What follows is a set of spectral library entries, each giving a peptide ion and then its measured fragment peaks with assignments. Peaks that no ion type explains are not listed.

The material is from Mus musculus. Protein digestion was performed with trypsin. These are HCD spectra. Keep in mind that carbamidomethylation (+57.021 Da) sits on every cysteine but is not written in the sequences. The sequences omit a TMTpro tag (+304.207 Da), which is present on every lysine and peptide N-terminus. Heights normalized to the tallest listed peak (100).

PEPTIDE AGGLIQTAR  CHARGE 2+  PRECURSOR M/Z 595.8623
158.092 = 20 <y1-NH3>,
175.119 = 93 <y1>,
229.130 = 13 <y2-NH3>,
246.156 = 10 <y2>,
305.214 = 14 <whole tag>,
330.177 = 30 <y3-NH3>,
347.204 = 14 <y3>,
348.257 = 10 <a1>,
376.252 = 43 <b1>,
433.274 = 11 <b2>,
458.236 = 12 <y4-NH3>,
475.264 = 11 <y4>,
490.294 = 20 <b3>,
575.384 = 10 <a4>,
586.859 = 35 <precursor-H2O(2+)>,
588.347 = 12 <y5>,
603.379 = 100 <b4>,
716.462 = 82 <b5>,
758.452 = 13 <y7>,
815.473 = 82 <y8>,
844.522 = 44 <b6>,
927.559 = 11 <b7-H2O>,
945.567 = 22 <b7>,
998.594 = 10 <b8-H2O>,
1016.614 = 17 <b8>
How sure: almost certain